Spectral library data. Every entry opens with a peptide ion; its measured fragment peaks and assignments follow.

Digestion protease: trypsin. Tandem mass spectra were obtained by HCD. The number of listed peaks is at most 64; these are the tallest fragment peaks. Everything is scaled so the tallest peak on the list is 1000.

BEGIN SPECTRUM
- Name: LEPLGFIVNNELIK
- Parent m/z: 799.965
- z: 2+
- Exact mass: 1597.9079
#mz	Rel. Int.	label
201.124	1000
1146.649	762	y10
183.150	708
293.115	489
965.532	470	b9-H2O
229.118	470
829.486	445	y7
1078.620	428
215.140	347	a2
265.119	323
942.567	300	y8
678.904	291	y12^2
268.167	279	internal PLG
415.235	271	y7^2
243.135	261	b2
460.314	255
1370.730	244
1207.652	242
730.411	236	y6
836.494	218
211.145	207
392.182	195
521.225	188
561.359	184
708.426	164
1357.797	156
387.239	151
1356.768	151	y12
1208.685	150
1259.716	149	y11
260.199	146	y2
1156.659	144
819.478	140
1090.640	132
199.181	128
406.197	125
1260.740	125
347.162	122
197.130	118
155.102	106
1097.599	105	b10
209.157	97
563.883	94
562.329	87
210.133	82
END SPECTRUM
Reliability: 0.99

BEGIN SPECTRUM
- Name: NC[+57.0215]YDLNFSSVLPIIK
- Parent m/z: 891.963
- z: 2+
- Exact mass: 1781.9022
#mz	Rel. Int.	label
470.336	1000	y4
275.082	798	b2
260.198	448	y2
553.170	425	b4
856.550	355	y8
1003.615	340	y9
211.144	224	internal LP
1117.661	214	y10
293.116	214
1345.759	205	y12
438.147	204	b3
1598.600	198
907.802	193
583.417	187	y5
1771.513	180
183.149	176	internal LP-CO
227.411	170
END SPECTRUM
Reliability: 0.99

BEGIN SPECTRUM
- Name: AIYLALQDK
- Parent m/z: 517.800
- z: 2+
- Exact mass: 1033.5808
#mz	Rel. Int.	label
157.134	1000	a2
136.076	858	immonium Y
276.135	600
850.471	529	y7
574.321	503	y5
242.151	417	internal LQ
120.081	391
185.129	320	b2
687.406	295	y6
249.161	295	internal IY-CO
330.145	255
348.194	246	b3
503.282	221	y4
191.118	213
361.225	211
143.118	204
370.210	201
219.113	176
299.173	174
259.177	173
129.102	164	y1-H2O
147.113	161	y1
171.113	160
387.168	156
390.195	136	y3
244.166	134
344.197	132
262.140	121	y2
373.172	120	y3-NH3
472.257	117
386.183	115
277.154	111	internal IY
231.114	109
372.190	102	y3-H2O
110.071	100
248.139	99
489.282	85
404.192	80
302.150	79
499.266	76
130.087	75	y1-NH3
389.220	73
401.217	70
197.129	69
347.173	67
815.465	67
471.270	65
131.118	63
175.119	58
141.102	57
129.066	48
316.201	47
215.140	46
357.179	46	internal LQD
327.170	45
159.093	44
406.245	44
230.128	44
169.134	41
244.094	40	internal QD
514.299	40	b5-H2O
428.225	40
187.144	39
199.181	38
END SPECTRUM
Reliability: 0.99